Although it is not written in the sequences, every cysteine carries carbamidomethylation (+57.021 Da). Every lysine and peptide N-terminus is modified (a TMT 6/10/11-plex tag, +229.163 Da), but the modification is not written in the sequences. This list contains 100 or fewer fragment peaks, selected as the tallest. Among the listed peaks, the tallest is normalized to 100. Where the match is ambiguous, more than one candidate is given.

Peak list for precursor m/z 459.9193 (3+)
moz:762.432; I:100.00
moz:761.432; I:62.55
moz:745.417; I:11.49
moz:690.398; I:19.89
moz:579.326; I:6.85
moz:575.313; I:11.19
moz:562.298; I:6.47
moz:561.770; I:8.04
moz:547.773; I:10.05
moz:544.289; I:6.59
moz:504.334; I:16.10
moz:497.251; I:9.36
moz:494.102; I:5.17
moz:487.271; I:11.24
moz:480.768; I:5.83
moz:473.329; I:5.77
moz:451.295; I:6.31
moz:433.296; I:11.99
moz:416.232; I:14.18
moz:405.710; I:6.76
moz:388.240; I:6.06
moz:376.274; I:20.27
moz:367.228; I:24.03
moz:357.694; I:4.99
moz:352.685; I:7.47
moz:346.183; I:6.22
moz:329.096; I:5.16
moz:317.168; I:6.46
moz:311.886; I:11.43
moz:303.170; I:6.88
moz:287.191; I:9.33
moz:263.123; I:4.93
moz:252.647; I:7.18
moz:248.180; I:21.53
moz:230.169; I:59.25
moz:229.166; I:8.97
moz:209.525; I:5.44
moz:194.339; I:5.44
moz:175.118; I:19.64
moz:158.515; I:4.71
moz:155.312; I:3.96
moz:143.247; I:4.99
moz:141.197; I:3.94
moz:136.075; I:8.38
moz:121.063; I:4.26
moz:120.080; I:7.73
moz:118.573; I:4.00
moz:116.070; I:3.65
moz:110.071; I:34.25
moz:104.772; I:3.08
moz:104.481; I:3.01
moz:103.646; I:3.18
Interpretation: HHEAVDSVVR (0.98)
Formula: C56[13C]4H97N18[15N]O18
Monoisotopic mass: 1376.7364 Da
Intensity explained: 27%
Bonds covered: 6 of 9
Neutral mass: 1376.736 Da
Order taken from the database: D6-V9
Peaks accounted for:
- tag ion, 230.169
- immonium H, 110.071
- b1, 367.228
- y1, 175.118
- y7, 745.417
- y5, 575.313
- b4^2, 352.685
- b2^2, 252.647
- b3^2, 317.168

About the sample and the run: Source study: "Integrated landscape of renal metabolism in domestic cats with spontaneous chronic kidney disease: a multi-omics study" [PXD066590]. The sample analysed here came from Felis catus. Sample conditions: material: kidney cortex. The digesting enzyme was trypsin. For these measurements the instrument was Orbitrap Fusion Lumos.